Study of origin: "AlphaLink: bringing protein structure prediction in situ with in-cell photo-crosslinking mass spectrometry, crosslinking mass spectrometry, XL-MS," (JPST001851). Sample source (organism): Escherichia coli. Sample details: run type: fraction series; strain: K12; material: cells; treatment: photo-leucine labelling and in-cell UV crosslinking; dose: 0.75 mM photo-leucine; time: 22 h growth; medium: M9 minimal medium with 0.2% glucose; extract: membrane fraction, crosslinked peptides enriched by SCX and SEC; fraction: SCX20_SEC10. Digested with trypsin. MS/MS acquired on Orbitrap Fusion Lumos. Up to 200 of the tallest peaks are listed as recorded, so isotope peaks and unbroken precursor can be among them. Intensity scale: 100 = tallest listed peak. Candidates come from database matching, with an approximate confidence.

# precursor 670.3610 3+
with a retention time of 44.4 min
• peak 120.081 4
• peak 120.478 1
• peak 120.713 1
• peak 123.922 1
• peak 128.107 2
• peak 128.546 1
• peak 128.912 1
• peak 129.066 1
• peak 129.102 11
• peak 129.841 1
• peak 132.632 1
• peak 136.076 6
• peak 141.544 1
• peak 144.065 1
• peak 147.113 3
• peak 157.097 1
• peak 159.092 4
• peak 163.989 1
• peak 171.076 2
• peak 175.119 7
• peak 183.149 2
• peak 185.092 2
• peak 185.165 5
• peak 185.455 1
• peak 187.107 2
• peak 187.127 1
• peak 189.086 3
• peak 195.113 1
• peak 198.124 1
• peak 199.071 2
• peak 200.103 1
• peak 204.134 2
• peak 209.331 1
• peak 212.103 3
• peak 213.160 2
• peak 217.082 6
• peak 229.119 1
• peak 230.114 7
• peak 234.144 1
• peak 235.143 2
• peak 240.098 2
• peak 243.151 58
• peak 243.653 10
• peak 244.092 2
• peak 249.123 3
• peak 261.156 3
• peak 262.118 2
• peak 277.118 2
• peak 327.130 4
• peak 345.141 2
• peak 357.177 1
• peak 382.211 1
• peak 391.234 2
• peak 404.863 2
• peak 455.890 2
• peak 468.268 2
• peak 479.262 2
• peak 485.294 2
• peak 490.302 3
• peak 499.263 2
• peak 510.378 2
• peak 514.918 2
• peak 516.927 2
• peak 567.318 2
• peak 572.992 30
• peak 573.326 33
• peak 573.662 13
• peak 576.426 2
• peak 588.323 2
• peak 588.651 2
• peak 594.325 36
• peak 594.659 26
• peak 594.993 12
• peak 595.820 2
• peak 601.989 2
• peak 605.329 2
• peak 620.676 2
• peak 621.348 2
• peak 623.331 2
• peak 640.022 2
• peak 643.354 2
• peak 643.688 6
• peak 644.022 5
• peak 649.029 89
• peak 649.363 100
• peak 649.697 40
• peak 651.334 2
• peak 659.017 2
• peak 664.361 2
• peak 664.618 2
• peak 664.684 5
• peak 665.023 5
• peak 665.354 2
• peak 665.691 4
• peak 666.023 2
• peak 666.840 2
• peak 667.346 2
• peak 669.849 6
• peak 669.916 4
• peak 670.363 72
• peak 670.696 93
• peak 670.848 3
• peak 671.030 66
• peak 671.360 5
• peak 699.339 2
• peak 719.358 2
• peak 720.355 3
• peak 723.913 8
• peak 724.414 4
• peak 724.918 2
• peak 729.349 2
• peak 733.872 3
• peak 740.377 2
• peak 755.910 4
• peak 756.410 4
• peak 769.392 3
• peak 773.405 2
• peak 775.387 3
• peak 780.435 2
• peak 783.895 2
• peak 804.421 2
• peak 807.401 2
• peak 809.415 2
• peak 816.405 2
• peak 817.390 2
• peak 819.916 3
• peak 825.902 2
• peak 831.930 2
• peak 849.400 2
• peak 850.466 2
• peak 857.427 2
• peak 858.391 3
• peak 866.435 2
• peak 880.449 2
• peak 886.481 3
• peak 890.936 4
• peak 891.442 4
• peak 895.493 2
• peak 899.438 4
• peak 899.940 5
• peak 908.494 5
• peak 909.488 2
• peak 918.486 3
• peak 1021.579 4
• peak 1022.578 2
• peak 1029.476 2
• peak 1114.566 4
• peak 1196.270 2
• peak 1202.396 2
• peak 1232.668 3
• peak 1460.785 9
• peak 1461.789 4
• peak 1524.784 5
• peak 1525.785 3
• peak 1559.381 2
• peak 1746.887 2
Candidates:
- LDNRPLAQLLQM(ox)DGPRR, 90%
PTMs: oxidation on M12 | Formula: C84H145N29O26S | Theoretical neutral mass: 2008.0636 Da | Mass error: -1.2 ppm | Share of listed intensity explained: 67% | Cleavages seen: 7 of 16 | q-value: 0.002 | Protein match: Sigma-E factor regulatory protein RseB (rseB, P0AFY0) | Position in protein: 65-81 | Species: Escherichia coli | Order taken from the database: L1-D2, N3-R4, P5-A7, L10-D13, G14-R16
Fragment annotation: y1+ 175.119 | b2+ 229.119 | y4++ 243.151 | y4++ isotope 243.653 | b7-NH3++ 382.211 | y4-NH3+ 468.268 | y4+ 485.294 | b4+ 499.263 | y15+++ 594.325 | y15+++ isotope 594.659 | y15+++ 2nd isotope 594.993 | parent-CH4SO+++ 649.029 | parent-CH4SO+++ isotope 649.363 | parent-CH4SO+++ 2nd isotope 649.697 | parent-H2O+++ 664.361 | parent-NH3+++ 664.684 | parent-NH3+++ isotope 665.023 | parent-NH3+++ 2nd isotope 665.354 | parent-NH3+++ 3rd isotope 665.691 | parent+++ 670.363 | parent+++ isotope 670.696 | parent+++ 2nd isotope 671.030 | parent+++ 3rd isotope 671.360 | y13-CH4SO++ 723.913 | y13-CH4SO++ isotope 724.414 | y13-CH4SO++ 2nd isotope 724.918 | y6-H2O+ 729.349 | y13++ 755.910 | y13++ isotope 756.410 | b7+ 780.435 | y7-NH3+ 858.391 | b8+ 908.494 | b9+ 1021.579 | b9+ isotope 1022.578 | b13-CH4SO+ 1460.785 | b13-CH4SO+ isotope 1461.789 | b13+ 1524.784 | b13+ isotope 1525.785